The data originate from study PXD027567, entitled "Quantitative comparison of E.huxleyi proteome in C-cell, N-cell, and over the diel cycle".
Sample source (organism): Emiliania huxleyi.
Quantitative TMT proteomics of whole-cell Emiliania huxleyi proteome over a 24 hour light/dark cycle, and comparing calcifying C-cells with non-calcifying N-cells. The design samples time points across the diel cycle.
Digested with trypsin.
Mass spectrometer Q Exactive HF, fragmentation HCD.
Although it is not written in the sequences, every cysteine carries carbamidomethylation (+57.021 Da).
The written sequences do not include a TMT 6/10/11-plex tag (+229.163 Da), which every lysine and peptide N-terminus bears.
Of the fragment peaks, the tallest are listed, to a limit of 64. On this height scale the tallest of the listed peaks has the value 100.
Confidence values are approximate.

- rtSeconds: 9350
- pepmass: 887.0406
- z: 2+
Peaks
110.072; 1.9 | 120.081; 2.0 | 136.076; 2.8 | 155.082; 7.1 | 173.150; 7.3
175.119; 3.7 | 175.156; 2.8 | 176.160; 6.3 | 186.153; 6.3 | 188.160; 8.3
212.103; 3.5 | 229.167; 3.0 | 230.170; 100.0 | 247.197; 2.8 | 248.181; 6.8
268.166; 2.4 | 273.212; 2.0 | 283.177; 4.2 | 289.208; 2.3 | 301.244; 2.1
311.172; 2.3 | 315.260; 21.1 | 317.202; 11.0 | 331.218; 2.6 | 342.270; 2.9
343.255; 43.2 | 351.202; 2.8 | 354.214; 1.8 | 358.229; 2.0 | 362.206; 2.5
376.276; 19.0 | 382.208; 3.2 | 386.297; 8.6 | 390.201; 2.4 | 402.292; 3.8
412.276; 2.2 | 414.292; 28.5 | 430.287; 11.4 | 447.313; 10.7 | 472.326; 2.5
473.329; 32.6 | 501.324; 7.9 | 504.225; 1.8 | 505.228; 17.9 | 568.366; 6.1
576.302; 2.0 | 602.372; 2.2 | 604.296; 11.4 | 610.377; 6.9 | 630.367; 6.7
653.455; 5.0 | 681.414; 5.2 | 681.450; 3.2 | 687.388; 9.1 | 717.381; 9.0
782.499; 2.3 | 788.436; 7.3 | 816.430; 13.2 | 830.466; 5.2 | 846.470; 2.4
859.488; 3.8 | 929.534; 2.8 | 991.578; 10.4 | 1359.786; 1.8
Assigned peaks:
y1 376.276
y2 447.313
y3 610.377
y4 681.414
y8 991.578
y12 1359.786
b1 343.255
b2 414.292
b4 568.366
b5 681.450
b6 782.499
y2-NH3 430.287
a1 315.260
a2 386.297
a5 653.455
PGG internal 212.103
PGL internal 268.166
PGGV internal 311.172
PGGVA internal 382.208
Imm-Y 136.076
tag ion 230.170
Best hit: LAPGLTPGGVAYAK (99%)
PTMs: only the fixed ones
Chemical formula: C77[13C]8H139N17[15N]2O21
Monoisotopic mass: 1772.0602 Da
Precursor mass error: +3.6 ppm
Matched intensity: 55%
Bonds covered: 9 of 13
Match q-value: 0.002
Source protein: Light harvesting protein (Lhcf37, R1BGZ8)
Position in protein: 12-25
Organism: Emiliania huxleyi